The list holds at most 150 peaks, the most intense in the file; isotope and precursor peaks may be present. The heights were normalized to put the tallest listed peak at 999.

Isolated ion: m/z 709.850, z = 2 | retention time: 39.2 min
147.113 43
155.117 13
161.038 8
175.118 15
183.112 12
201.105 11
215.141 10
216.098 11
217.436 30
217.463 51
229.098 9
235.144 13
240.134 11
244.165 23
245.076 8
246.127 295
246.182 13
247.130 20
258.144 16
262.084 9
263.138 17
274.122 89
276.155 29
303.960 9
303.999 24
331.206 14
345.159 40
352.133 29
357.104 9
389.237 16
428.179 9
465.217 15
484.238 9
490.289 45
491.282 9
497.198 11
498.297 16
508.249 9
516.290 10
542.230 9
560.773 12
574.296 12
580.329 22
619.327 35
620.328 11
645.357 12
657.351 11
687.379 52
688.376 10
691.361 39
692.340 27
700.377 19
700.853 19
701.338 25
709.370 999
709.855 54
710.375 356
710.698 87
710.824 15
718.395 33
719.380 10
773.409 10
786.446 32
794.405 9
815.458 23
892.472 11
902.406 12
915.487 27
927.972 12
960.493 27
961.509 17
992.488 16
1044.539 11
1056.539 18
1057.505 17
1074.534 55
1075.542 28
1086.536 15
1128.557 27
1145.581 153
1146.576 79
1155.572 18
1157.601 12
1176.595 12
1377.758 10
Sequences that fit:
1. C[+57.0215]IANNQVETLEK | 0.99
Mods: carbamidomethylation on C1; Chemical formula: C58H99N17O22S; Backbone bonds with an ion: 9 of 11; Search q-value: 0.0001; Taxon: Bos taurus; Order not fixed by the main ion series: C1-I2, N5-Q6
Peaks accounted for: 147.113 y1, 246.127 a2, 247.130 a2 13C, 258.144 y2-H2O, 274.122 b2, 276.155 y2, 345.159 b3, 389.237 y3, 490.289 y4, 619.327 y5, 620.328 y5 13C, 700.377 y6-H2O, 700.853 precursor-H2O^2+, 701.338 precursor-NH3^2+, 709.855 precursor^2+, 718.395 y6, 960.493 y8, 1056.539 y9-H2O, 1057.505 y9-NH3, 1074.534 y9, 1075.542 y9 13C, 1128.557 y10-NH3, 1145.581 y10, 1146.576 y10 13C

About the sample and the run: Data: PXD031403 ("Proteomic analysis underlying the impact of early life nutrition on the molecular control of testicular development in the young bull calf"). The material is from Bos taurus. Conditions of this sample: material: testes parenchyma. For digestion, trypsin was used. Instrument: Q Exactive (fragmentation by HCD).